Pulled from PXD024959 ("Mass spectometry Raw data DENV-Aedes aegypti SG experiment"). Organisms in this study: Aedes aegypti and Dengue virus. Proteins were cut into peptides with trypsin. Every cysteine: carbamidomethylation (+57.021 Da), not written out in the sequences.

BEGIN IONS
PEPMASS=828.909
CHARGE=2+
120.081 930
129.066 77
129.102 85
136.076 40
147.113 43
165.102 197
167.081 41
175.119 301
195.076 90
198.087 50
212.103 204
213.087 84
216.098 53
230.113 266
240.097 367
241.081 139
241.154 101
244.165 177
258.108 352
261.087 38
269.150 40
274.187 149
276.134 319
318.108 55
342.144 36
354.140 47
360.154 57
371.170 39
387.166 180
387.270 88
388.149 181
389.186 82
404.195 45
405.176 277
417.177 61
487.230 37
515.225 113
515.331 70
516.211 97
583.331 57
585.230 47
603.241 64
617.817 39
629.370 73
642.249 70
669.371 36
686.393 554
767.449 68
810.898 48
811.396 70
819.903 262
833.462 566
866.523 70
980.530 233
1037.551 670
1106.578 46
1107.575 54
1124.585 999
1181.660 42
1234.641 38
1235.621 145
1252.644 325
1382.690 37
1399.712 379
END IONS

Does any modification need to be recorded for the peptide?
No.

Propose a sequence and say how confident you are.
QEFQSGFFGNQIVR
Conf.: very high, 99%

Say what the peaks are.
{"120.081": "immonium F", "175.119": "y1", "198.087": "internal QS-H2O", "216.098": "internal QS", "230.113": "a2", "240.097": "b2-H2O", "241.081": "b2-NH3", "258.108": "b2", "274.187": "y2", "276.134": "internal FQ", "387.166": "b3-H2O", "387.270": "y3", "388.149": "b3-NH3", "405.176": "b3", "515.225": "b4-H2O", "515.331": "y4", "516.211": "b4-NH3", "603.241": "b5-NH3", "617.817": "y11-H2O++", "629.370": "y5", "669.371": "y6-NH3", "686.393": "y6", "819.903": "precursor-H2O++", "833.462": "y7", "980.530": "y8", "1037.551": "y9", "1106.578": "y10-H2O", "1107.575": "y10-H2O isotope", "1124.585": "y10", "1234.641": "y11-H2O", "1235.621": "y11-NH3", "1252.644": "y11", "1382.690": "y12-NH3", "1399.712": "y12"}